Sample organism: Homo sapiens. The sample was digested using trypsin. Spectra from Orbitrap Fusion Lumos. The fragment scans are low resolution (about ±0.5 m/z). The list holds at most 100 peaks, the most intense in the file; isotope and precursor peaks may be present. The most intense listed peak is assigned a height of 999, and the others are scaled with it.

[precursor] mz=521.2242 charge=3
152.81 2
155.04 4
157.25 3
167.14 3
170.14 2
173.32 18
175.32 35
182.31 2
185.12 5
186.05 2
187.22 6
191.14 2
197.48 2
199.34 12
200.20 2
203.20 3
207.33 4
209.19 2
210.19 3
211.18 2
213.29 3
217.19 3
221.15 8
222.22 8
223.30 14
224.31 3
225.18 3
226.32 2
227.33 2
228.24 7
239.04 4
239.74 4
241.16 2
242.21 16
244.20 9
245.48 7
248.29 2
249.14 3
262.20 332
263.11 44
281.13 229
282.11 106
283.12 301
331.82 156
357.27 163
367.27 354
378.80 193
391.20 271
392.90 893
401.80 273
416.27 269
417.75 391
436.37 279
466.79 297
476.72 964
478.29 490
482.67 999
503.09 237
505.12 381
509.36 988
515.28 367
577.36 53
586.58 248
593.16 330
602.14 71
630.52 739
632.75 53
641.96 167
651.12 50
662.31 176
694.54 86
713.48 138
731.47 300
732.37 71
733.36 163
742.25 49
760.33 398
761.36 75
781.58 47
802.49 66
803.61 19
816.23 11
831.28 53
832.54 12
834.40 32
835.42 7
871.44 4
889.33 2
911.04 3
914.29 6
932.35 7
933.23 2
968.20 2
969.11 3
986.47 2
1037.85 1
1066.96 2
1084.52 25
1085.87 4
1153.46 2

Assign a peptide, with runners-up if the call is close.
(tmt)-VDGETAS(ph)DSESR (prob. 98%)

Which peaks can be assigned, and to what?
b6-H2O(2+) at 392.90; b4 at 630.52; y4 at 478.29; y6 at 760.33; y8-H3PO4(2+) at 417.75; prec-H2O(3+) at 515.28; y7-H3PO4(2+) at 367.27; y2 at 262.20; y5 at 593.16; b5 at 731.47; y8(2+) at 466.79; b7-H3PO4(2+) at 436.37; b6(2+) at 401.80; y3 at 391.20; y7(2+) or a2 at 416.27; b9(2+) at 586.58; y6-H3PO4 at 662.31; b10-H2O(2+) at 641.96; y7-H3PO4 at 733.36; y6-H3PO4(2+) at 331.82; b5-H2O at 713.48; b11(2+) at 694.54; y6 M+1 at 761.36; b10-H3PO4(2+) at 602.14; b5 M+1 at 732.37; b6 at 802.49; b9-H2O(2+) at 577.36; y7 at 831.28; b10(2+) at 651.12; y6-H2O at 742.25; y1 at 175.32; y8-H3PO4 at 834.40; b8 at 1084.52; b6 M+1 at 803.61; y8-H3PO4 M+1 at 835.42

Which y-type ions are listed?
y1, y2, y3, y4, y5, y6, y7 and y8.

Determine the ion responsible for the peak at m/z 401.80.
The ion at m/z 401.80 is b6(2+), corresponding to the first 6 residues (VDGETA), charge 2+.